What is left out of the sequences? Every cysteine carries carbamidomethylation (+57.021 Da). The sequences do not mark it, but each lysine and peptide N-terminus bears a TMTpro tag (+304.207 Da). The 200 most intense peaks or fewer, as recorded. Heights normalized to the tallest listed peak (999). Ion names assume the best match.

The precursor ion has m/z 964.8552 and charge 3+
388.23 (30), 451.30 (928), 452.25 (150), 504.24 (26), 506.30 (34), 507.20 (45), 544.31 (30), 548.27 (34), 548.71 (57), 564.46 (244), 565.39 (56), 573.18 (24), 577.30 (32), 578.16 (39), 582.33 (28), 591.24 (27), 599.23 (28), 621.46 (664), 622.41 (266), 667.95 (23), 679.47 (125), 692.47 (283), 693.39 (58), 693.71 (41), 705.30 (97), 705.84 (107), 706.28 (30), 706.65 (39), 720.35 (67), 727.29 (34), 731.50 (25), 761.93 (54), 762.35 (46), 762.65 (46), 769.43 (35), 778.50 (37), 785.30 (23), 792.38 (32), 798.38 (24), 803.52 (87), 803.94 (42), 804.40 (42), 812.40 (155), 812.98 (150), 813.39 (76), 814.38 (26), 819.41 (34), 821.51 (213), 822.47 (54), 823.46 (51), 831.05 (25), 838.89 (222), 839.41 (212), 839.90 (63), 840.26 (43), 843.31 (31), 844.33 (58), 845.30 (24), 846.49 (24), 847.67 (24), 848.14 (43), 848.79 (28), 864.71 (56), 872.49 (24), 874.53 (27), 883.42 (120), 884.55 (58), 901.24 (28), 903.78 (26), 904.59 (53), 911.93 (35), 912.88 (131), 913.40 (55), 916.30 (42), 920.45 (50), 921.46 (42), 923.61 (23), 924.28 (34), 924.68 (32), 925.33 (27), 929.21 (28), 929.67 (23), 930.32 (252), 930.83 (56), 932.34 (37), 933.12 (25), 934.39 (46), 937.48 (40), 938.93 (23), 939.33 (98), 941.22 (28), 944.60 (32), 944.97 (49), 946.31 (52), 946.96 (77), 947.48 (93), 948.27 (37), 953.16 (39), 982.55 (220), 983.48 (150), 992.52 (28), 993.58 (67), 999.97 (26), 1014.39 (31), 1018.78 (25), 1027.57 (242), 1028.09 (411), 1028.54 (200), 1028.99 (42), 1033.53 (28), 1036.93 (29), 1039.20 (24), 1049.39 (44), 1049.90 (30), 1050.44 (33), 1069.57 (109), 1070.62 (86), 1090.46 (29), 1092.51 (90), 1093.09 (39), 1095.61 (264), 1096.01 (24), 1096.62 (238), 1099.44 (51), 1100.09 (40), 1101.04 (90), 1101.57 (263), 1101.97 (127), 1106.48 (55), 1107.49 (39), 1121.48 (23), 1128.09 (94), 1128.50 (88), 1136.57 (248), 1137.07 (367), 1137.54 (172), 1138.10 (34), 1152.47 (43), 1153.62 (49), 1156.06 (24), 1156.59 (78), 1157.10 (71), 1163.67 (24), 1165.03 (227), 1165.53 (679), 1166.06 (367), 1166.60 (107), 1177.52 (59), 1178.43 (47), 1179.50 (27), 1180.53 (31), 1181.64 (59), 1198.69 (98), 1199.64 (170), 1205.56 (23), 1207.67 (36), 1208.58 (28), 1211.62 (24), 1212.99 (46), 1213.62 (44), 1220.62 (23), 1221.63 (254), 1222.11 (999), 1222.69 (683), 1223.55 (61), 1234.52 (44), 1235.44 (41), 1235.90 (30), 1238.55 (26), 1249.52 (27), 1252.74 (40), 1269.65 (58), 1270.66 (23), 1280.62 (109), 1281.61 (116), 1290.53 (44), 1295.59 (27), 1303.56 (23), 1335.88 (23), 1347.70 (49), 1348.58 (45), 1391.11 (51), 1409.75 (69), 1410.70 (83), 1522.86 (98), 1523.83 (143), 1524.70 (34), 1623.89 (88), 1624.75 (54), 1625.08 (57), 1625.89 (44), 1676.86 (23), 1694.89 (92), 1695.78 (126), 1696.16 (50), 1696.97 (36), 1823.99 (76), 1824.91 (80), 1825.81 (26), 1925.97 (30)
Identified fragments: y1 at 451.30, y2 at 564.46, y3 at 621.46, y4 at 692.47, y5 at 821.51, y7 at 1069.57, y8 at 1198.69, y9 at 1269.65, b3 at 504.24, b5 at 720.35, b6 at 883.42, b7 at 982.55, b8 at 1095.61, b10 at 1280.62, b11 at 1409.75, b11^2 at 705.84, b12 at 1522.86, b13 at 1623.89, b13^2 at 812.40, b14 at 1694.89, b15 at 1823.99, b15^2 at 912.88, b18^2 at 1101.04, b19^2 at 1136.57, b20^2 at 1165.53, b21^2 at 1222.11, b14-H2O^2 at 838.89, b17-H2O^2 at 1027.57, y5-H2O or b13-H2O^2 at 803.52, y15-NH3^2 or y15-H2O^2 at 947.48, y1 M+1 at 452.25, y2 M+1 at 565.39, y3 M+1 at 622.41, y4 M+1 at 693.39, y5 M+1 at 822.47, b6 M+1 at 884.55, b7 M+1 at 983.48, y7 M+1 at 1070.62, y9 M+1 at 1270.66, b13 M+1 at 1624.75, b15 M+1 at 1824.91
Best hit: AGASEYVLGQELTAETFEAGIK - confident
Chemical formula: C117[13C]14H208N26[15N]4O42
Theoretical neutral mass: 2891.5413 Da
Intensity explained: 44%
Bond coverage: 16 of 21
Protein: Large ribosomal subunit protein uL3 (rplC, A0A291QEC9)
Observed mass: 2891.544 Da
Cleavage: one end was not made by the enzyme

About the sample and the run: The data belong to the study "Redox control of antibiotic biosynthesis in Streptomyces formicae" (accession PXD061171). Taxonomy: Streptomyces formicae. Experimental condition: material: whole-cell biomass; medium: SFM agar; time: 5 days growth. The digest was prepared with trypsin. The measurements used Orbitrap Eclipse as the mass spectrometer and CID for fragmentation. Fragments were measured at unit resolution, so match them within 0.5 m/z.